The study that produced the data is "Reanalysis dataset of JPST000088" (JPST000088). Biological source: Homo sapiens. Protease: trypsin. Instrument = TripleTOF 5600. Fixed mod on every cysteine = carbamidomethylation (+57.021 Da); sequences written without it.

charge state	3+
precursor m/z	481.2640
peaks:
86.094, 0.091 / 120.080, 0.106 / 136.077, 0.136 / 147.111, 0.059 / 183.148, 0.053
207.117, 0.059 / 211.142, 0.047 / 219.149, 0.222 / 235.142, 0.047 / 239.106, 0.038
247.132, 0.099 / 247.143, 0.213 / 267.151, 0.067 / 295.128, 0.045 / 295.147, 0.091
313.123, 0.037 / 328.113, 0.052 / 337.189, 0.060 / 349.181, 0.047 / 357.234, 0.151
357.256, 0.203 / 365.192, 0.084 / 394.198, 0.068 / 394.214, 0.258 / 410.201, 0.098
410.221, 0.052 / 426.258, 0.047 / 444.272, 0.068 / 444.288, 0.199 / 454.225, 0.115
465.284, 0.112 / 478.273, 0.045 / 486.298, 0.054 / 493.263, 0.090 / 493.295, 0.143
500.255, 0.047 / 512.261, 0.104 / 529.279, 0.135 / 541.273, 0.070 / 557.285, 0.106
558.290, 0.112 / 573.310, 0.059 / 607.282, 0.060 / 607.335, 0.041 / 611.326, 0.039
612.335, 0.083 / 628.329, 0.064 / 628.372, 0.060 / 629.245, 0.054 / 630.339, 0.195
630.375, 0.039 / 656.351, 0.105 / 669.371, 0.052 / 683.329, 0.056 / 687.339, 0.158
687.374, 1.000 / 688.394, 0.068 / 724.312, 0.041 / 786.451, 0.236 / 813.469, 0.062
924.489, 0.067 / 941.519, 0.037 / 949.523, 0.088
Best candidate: VFFVYVGGESPLK
Confidence: 0.99
PTMs: none | Chemical formula: C71H104N14O18 | Matched intensity: 55% | Cleavages seen: 9 of 12 | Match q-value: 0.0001 | Source protein: Protein disulfide-isomerase TMX3 (TMX3, Q96JJ7) | Taxon: Homo sapiens | Precursor neutral mass: 1440.770 Da
Marked peaks:
86.094	L/I immonium
120.080	F immonium
136.077	Y immonium
147.111	y1
219.149	a2
247.143	b2
267.151	internal-FF-CO
295.147	internal-FF
357.256	y3
394.214	b3
444.288	y4
493.295	b4
557.285	internal-FFVY
612.335	y6-H2O
630.339	y6
656.351	b5
669.371	y7-H2O
687.374	y7
786.451	y8
949.523	y9